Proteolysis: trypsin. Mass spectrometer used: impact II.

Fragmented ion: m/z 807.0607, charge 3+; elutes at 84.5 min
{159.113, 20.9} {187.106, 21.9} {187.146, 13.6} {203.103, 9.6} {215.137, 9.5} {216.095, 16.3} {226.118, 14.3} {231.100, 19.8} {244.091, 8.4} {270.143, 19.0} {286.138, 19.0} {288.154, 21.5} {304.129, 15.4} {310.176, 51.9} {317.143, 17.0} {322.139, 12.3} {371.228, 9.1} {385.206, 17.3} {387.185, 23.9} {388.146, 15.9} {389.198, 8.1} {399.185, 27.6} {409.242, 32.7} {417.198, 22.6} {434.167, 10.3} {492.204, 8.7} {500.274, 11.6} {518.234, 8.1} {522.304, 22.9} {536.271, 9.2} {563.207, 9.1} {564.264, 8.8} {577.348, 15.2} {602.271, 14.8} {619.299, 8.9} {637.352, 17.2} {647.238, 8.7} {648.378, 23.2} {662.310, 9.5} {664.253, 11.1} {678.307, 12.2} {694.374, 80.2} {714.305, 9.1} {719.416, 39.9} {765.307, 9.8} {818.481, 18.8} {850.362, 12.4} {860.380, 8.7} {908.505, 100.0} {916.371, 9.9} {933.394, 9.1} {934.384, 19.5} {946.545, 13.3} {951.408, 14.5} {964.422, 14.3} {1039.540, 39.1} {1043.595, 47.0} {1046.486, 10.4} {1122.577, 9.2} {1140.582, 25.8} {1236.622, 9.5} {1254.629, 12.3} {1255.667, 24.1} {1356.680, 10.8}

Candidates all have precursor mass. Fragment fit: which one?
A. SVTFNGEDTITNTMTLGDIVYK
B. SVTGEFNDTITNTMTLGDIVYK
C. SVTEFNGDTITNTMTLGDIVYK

Best fit: C
b and y ions matched: 12 for A, 12 for B and 15 for C.

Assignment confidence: very strong
Ions assigned:
- 310.18: y2
- 409.24: y3
- 637.35: y5
- 694.37: y6
- 908.51: y8
- 1039.54: y9
- 1140.58: y10
- 1254.63: y11
- 187.11: b2
- 288.15: b3
- 417.20: b4
- 564.26: b5
- 678.31: b6
- 850.36: b8
- 951.41: b9
- 1122.58: y10-H2O
- 1236.62: y11-H2O
- 619.30: y11-NH3++
- 270.14: b3-H2O
- 399.19: b4-H2O
- 933.39: b9-H2O
- 934.38: b9-NH3
- 1046.49: b10-H2O
- 159.11: a2
- 389.20: a4
- 536.27: a5
- 215.14: int(TI)
- 216.10: int(TN)
- 286.14: int(LGD)
- 317.14: int(TNT)
- 385.21: int(GDIV)
- 387.19: int(GDTI)
- 388.15: int(NGDT)
- 434.17: int(FNGD)
- 492.20: int(TEFN)